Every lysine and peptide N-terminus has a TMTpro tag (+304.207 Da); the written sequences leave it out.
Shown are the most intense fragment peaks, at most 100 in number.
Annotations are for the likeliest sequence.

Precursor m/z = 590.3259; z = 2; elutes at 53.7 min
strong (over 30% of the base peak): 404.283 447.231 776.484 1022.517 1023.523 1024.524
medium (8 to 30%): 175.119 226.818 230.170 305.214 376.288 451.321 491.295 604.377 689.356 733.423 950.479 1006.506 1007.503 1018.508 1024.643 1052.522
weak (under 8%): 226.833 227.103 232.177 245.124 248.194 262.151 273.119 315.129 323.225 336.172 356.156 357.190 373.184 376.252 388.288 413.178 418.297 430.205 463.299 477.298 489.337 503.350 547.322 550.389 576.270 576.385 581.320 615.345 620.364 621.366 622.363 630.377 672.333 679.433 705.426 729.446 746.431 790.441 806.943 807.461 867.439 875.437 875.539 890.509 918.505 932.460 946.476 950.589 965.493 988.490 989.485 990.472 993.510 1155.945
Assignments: 175.119 is y1+; 262.151 is y2+; 447.231 is y4+; 576.270 is y5+; 689.356 is y6+; 491.295 is b1+; 604.377 is b2+; 733.423 is b3+; 790.441 is b4+; 918.505 is b5+; 245.124 is y2-NH3+; 373.184 is y3-NH3+; 430.205 is y4-NH3+; 672.333 is y6-NH3+; 463.299 is a1+; 576.385 is a2+; 705.426 is a3+; 890.509 is a5+; 581.320 is prec-H2O++; 273.119 is int. GQS; 315.129 is int. EGQ; 305.214 is cleaved tag
Call: WLEGQSR (99%)
PTMs: only the fixed ones | Molecular formula: C46[13C]7H83N13[15N]2O15 | Theoretical neutral mass: 1178.6369 Da | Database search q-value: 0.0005 | Precursor neutral mass: 1178.637 Da | Order taken from the database: none

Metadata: Digest: trypsin. Instrument of acquisition: Orbitrap Fusion Lumos.